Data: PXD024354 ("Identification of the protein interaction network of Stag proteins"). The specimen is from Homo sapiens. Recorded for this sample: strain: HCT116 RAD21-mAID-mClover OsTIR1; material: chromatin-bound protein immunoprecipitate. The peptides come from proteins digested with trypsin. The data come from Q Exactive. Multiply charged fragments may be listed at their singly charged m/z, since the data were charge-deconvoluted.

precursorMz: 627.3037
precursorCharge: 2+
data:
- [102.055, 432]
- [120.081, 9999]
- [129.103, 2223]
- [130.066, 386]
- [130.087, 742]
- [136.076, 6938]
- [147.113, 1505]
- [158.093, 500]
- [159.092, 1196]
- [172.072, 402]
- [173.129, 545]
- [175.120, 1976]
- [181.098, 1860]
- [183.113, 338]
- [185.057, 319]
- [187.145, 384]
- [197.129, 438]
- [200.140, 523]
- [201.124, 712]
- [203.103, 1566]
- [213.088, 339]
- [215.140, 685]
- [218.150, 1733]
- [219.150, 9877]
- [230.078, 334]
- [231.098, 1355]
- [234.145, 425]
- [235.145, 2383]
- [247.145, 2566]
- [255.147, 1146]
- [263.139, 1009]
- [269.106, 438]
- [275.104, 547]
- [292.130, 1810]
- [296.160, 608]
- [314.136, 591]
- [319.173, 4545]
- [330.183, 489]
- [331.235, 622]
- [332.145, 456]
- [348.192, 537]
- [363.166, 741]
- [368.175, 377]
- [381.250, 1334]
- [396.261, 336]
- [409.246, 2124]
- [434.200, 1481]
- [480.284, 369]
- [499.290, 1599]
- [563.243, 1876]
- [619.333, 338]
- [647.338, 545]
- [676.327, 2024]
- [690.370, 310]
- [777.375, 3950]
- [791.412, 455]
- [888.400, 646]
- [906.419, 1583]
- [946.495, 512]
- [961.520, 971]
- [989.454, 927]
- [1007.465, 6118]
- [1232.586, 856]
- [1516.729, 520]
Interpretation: FVTETLEDGSR, 99%
PTMs: none | Elemental formula: C53H84N14O21 | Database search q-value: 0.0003 | Protein match: Testis-expressed protein 10 (TEX10, Q9NXF1) | Observed mass: 1252.593 Da | Order not shown by the fragments: F1-V2, G9-S10
Annotation: y1 at 175.120; y3 at 319.173; y4 at 434.200; y5 at 563.243; y6 at 676.327; y7 at 777.375; y8 at 906.419; y9 at 1007.465; b2 at 247.145; b3 at 348.192; y1-NH3 at 158.093; y8-H2O at 888.400; y9-H2O at 989.454; b3-H2O at 330.183; a2 at 219.150; internal VT-CO at 173.129; internal VT-H2O at 183.113; internal TL-CO at 187.145; internal TL-H2O at 197.129; internal VT at 201.124; internal TE-CO at 203.103; internal TE-H2O at 213.088; internal TL at 215.140; internal TE at 231.098; internal TET-H2O at 314.136; internal TET at 332.145; immonium E at 102.055; immonium F at 120.081